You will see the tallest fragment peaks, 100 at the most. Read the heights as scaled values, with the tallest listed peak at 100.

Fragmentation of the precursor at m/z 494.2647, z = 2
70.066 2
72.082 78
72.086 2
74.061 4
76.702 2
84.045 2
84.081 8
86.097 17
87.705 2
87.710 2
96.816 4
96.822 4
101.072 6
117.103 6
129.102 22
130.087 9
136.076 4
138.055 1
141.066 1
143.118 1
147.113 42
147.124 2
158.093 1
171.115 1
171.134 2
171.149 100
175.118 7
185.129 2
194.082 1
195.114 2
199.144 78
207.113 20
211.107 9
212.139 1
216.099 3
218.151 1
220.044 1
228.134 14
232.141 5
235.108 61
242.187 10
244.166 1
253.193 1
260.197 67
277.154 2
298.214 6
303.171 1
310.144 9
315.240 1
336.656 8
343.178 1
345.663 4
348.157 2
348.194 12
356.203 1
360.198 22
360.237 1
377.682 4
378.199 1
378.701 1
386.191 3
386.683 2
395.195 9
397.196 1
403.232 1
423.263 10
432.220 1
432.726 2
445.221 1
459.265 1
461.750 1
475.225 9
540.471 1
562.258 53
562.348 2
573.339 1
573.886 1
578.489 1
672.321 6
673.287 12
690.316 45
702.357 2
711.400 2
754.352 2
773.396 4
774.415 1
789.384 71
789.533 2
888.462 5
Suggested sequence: VVVQSDQGR (confident, 99%)
Modified residues: none; Explained intensity: 58%; Cleavages seen: 8 of 8; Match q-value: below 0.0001
Interpreted peaks: imm(V) 72.08; imm(Q-NH3) 84.05; imm(Q) 101.07; y1-NH3 158.09; a2 171.15; y1 175.12; b2 199.14; internal QS 216.10; internal VQ 228.13; y2 232.14; b3 298.21; y6-H2O²⁺ 336.66; y6²⁺ 345.66; y3 360.20; y7-H2O²⁺ 386.19; y7-NH3²⁺ 386.68; y7²⁺ 395.20; y4 475.23; y5 562.26; y6-NH3 673.29; y6 690.32; y7 789.38; y8 888.46

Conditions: The study examines how naturally resistant marine Synechococcus cyanobacteria resist infection by specialist and generalist cyanophages, and whether resistance acts outside the cell (blocking entry) or inside it (arrest during infection). Proteomics was run on cyanobacterial cultures infected with cyanophages, plus an uninfected culture. Conditions of this sample: organism: Synechococcus; treatment: cyanophage infection. Cleavage enzyme: trypsin. Fragmentation: HCD; instrument: Q Exactive.